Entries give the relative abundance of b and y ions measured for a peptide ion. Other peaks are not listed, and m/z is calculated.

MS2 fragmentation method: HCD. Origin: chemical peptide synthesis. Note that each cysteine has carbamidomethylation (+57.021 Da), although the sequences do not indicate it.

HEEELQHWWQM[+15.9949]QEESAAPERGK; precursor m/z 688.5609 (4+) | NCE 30
* 147.113 : 10 [y1]
* 204.134 : 3 [y2]
* 267.109 : 11 [b2]
* 293.669 : 39 [y5(2+)]
* 329.188 : 18 [y6(2+)]
* 408.222 : 13 [y8(2+)]
* 452.201 : 16 [b7(2+)]
* 472.743 : 4 [y9(2+)]
* 489.278 : 4 [y4]
* 517.554 : 17 [b11(3+)]
* 525.194 : 5 [b4]
* 545.241 : 19 [b8(2+)]
* 560.240 : 8 [b12(3+)]
* 586.331 : 100 [y5]
* 603.255 : 10 [b13(3+)]
* 638.278 : 33 [b5]
* 638.281 : 33 [b9(2+)]
* 646.269 : 5 [b14(3+)]
* 657.368 : 42 [y6]
* 702.310 : 44 [b10(2+)]
* 728.405 : 26 [y7]
* 766.337 : 13 [b6]
* 775.828 : 29 [b11(2+)]
* 815.437 : 38 [y8]
* 831.881 : 9 [y14(2+)]
* 839.857 : 19 [b12(2+)]
* 903.396 : 12 [b7]
* 944.480 : 23 [y9]
* 968.900 : 7 [b14(2+)]
* 1073.522 : 8 [y10]

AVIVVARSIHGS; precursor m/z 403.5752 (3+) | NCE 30
* 106.050 : 26 [y1]
* 163.071 : 9 [y2]
* 171.113 : 55 [b2]
* 207.111 : 7 [y4(2+)]
* 284.197 : 6 [b3]
* 300.130 : 28 [y3]
* 364.196 : 6 [y7(2+)]
* 413.730 : 52 [y8(2+)]
* 463.264 : 90 [y9(2+)]
* 519.806 : 87 [y10(2+)]
* 569.341 : 8 [y11(2+)]
* 656.347 : 7 [y6]
* 727.385 : 39 [y7]
* 826.453 : 100 [y8]
* 925.521 : 25 [y9]

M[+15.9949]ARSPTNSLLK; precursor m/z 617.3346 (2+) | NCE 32
* 147.113 : 100 [y1]
* 219.080 : 4 [b2]
* 260.197 : 92 [y2]
* 373.281 : 12 [y3]
* 375.181 : 6 [b3]
* 387.682 : 13 [b7(2+)]
* 431.198 : 69 [b8(2+)]
* 460.313 : 12 [y4]
* 462.213 : 9 [b4]
* 487.740 : 10 [b9(2+)]
* 543.817 : 4 [y10(2+)]
* 660.313 : 9 [b6]
* 772.456 : 7 [y7]
* 774.356 : 14 [b7]
* 859.488 : 11 [y8]
* 861.388 : 61 [b8]
* 974.472 : 86 [b9]
* 1087.556 : 42 [b10]

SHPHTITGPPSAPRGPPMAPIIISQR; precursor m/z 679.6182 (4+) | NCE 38
* 175.119 : 27 [y1]
* 225.098 : 61 [b2]
* 230.109 : 2 [b4(2+)]
* 280.632 : 10 [b5(2+)]
* 303.178 : 5 [y2]
* 322.151 : 5 [b3]
* 337.174 : 5 [b6(2+)]
* 387.698 : 2 [b7(2+)]
* 390.210 : 29 [y3]
* 413.761 : 17 [y7(2+)]
* 416.209 : 9 [b8(2+)]
* 459.210 : 16 [b4]
* 464.735 : 10 [b9(2+)]
* 498.592 : 7 [b15(3+)]
* 503.294 : 51 [y4]
* 513.262 : 1 [b10(2+)]
* 530.943 : 4 [b16(3+)]
* 556.778 : 1 [b11(2+)]
* 560.258 : 18 [b5]
* 611.852 : 3 [y11(2+)]
* 616.378 : 80 [y5]
* 629.021 : 3 [y18(3+)]
* 673.342 : 5 [b6]
* 729.462 : 24 [y6]
* 747.384 : 15 [b15(2+)]
* 766.940 : 10 [y14(2+)]
* 774.389 : 3 [b7]
* 802.459 : 6 [y15(2+)]
* 826.515 : 46 [y7]
* 831.411 : 16 [b8]
* 845.975 : 18 [y16(2+)]
* 894.501 : 100 [y17(2+)]
* 897.552 : 6 [y8]
* 909.957 : 7 [b18(2+)]
* 943.027 : 10 [y18(2+)]
* 945.476 : 12 [b19(2+)]
* 971.538 : 11 [y19(2+)]
* 1022.062 : 10 [y20(2+)]
* 1129.128 : 2 [y22(2+)]
* 1222.698 : 4 [y11]
* 1279.719 : 7 [y12]

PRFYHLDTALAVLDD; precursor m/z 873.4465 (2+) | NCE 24
* 134.045 : 3 [y1]
* 249.072 : 8 [y2]
* 362.156 : 9 [y3]
* 461.224 : 5 [y4]
* 532.261 : 6 [y5]
* 551.277 : 14 [b9(2+)]
* 607.819 : 25 [b10(2+)]
* 643.338 : 100 [b11(2+)]
* 692.872 : 65 [b12(2+)]
* 749.414 : 30 [b13(2+)]
* 806.928 : 44 [b14(2+)]
* 814.436 : 5 [b6]
* 1101.548 : 5 [b9]
* 1214.632 : 10 [b10]
* 1285.669 : 8 [b11]
* 1384.737 : 5 [b12]

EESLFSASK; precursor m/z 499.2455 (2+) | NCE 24
* 147.113 : 16 [y1]
* 234.145 : 12 [y2]
* 259.092 : 15 [b2]
* 305.182 : 10 [y3]
* 326.687 : 4 [y6(2+)]
* 346.124 : 2 [b3]
* 370.203 : 11 [y7(2+)]
* 392.214 : 67 [y4]
* 539.282 : 100 [y5]
* 652.366 : 13 [y6]
* 739.398 : 34 [y7]
* 868.441 : 3 [y8]

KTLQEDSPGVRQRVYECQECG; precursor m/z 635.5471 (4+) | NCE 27
* 230.150 : 1 [b2]
* 236.070 : 24 [y2]
* 236.150 : 1 [b4(2+)]
* 343.234 : 1 [b3]
* 358.185 : 1 [b6(2+)]
* 365.113 : 1 [y3]
* 401.701 : 1 [b7(2+)]
* 471.293 : 1 [b4]
* 586.648 : 1 [b15(3+)]
* 629.662 : 8 [b16(3+)]
* 683.006 : 13 [b17(3+)]
* 715.362 : 3 [b6]
* 725.692 : 34 [b18(3+)]
* 768.706 : 100 [b19(3+)]
* 802.394 : 1 [b7]
* 822.050 : 5 [b20(3+)]
* 869.393 : 1 [y14(2+)]

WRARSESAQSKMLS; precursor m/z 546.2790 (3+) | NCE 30
* 106.050 : 3 [y1]
* 219.134 : 20 [y2]
* 343.188 : 3 [b2]
* 350.174 : 3 [y3]
* 393.704 : 3 [b6(2+)]
* 536.768 : 17 [b9(2+)]
* 580.284 : 24 [b10(2+)]
* 644.331 : 100 [b11(2+)]
* 647.825 : 2 [y12(2+)]
* 709.852 : 42 [b12(2+)]
* 766.394 : 4 [b13(2+)]

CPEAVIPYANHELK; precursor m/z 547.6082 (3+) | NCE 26
* 147.113 : 7 [y1]
* 258.091 : 5 [b2]
* 260.197 : 11 [y2]
* 320.674 : 1 [y5(2+)]
* 356.193 : 2 [y6(2+)]
* 387.133 : 9 [b3]
* 389.239 : 1 [y3]
* 437.725 : 1 [y7(2+)]
* 458.170 : 21 [b4]
* 486.251 : 100 [y8(2+)]
* 526.298 : 4 [y4]
* 542.793 : 12 [y9(2+)]
* 557.239 : 75 [b5]
* 592.327 : 6 [y10(2+)]
* 626.793 : 1 [b11(2+)]
* 627.846 : 5 [y11(2+)]
* 640.341 : 12 [y5]
* 670.323 : 41 [b6]
* 691.314 : 9 [b12(2+)]
* 692.367 : 5 [y12(2+)]
* 711.378 : 32 [y6]
* 740.893 : 6 [y13(2+)]
* 747.856 : 4 [b13(2+)]
* 874.442 : 19 [y7]
* 971.495 : 71 [y8]

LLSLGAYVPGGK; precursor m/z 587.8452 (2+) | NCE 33
* 147.113 : 28 [y1]
* 204.134 : 4 [y2]
* 227.175 : 32 [b2]
* 261.156 : 8 [y3]
* 314.207 : 11 [b3]
* 358.208 : 100 [y4]
* 457.277 : 7 [y5]
* 620.340 : 8 [y6]
* 691.377 : 9 [y7]
* 748.399 : 33 [y8]
* 861.483 : 8 [y9]
* 948.515 : 27 [y10]

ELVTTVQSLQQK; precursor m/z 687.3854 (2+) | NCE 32
* 147.113 : 7 [y1]
* 243.134 : 100 [b2]
* 275.171 : 11 [y2]
* 342.202 : 17 [b3]
* 366.206 : 2 [y6(2+)]
* 403.230 : 16 [y3]
* 415.740 : 2 [y7(2+)]
* 443.250 : 5 [b4]
* 466.264 : 3 [y8(2+)]
* 516.314 : 16 [y4]
* 516.788 : 2 [y9(2+)]
* 544.298 : 3 [b5]
* 566.322 : 1 [y10(2+)]
* 603.346 : 43 [y5]
* 643.366 : 2 [b6]
* 731.405 : 51 [y6]
* 830.473 : 48 [y7]
* 931.521 : 52 [y8]
* 1032.568 : 94 [y9]
* 1131.637 : 29 [y10]

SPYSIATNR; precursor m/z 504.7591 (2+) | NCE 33
* 175.119 : 6 [y1]
* 185.092 : 26 [b2]
* 287.669 : 1 [y5(2+)]
* 289.162 : 2 [y2]
* 348.155 : 14 [b3]
* 390.210 : 10 [y3]
* 435.187 : 6 [b4]
* 461.243 : 58 [y8(2+)]
* 461.247 : 58 [y4]
* 548.271 : 1 [b5]
* 574.331 : 34 [y5]
* 661.363 : 100 [y6]
* 824.426 : 72 [y7]
* 834.399 : 2 [b8]
* 921.479 : 3 [y8]